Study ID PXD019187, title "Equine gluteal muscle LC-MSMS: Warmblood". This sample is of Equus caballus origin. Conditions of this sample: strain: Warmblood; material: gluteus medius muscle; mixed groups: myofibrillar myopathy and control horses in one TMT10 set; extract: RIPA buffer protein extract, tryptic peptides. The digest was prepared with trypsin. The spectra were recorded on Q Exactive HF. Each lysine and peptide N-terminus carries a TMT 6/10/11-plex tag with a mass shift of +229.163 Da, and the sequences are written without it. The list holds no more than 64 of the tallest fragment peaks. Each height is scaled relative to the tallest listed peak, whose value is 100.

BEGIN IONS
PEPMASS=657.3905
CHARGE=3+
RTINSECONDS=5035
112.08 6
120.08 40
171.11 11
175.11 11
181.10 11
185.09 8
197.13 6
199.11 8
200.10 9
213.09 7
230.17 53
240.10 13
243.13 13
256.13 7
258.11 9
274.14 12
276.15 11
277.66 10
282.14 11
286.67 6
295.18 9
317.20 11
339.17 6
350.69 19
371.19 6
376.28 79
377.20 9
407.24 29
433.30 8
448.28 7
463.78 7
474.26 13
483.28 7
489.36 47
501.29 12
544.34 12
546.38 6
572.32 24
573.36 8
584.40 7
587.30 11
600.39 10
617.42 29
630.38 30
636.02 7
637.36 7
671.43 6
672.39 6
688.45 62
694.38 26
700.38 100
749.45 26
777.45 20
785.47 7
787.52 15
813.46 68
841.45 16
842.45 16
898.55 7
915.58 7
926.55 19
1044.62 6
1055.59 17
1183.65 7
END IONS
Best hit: SPSAQLLEQVAQLK 0.99
Modifications: only the fixed ones
Elemental formula: C82[13C]8H154N20[15N]2O26
Calculated monoisotopic mass: 1969.1614 Da
Mass error: -5.9 ppm
Explained intensity: 61%
Cleavages seen: 12 of 13
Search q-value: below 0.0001
Source protein: Dynactin subunit 1 (DCTN1, A0A9L0T9N5)
Taxon: Equus caballus
Interpreted peaks: 700.38 = b5, 376.28 = y1, 813.46 = b6, 688.45 = y4, 230.17 = tag ion, 489.36 = y2, 617.42 = y3, 572.32 = b4, 926.55 = b7, 1055.59 = b8, 787.52 = y5, 243.13 = internal LE, 240.10 = internal EQ-H2O, 501.29 = b3, 317.20 = b1, 171.11 = internal VA, 600.39 = y3-NH3, 200.10 = internal AQ, 258.11 = internal EQ, 185.09 = internal PS, 785.47 = a6, 483.28 = b3-H2O, 256.13 = internal PSA, 1183.65 = b9, 915.58 = y6, 898.55 = y6-NH3, 672.39 = a5, 671.43 = y4-NH3, 371.19 = internal LEQ, 1044.62 = y7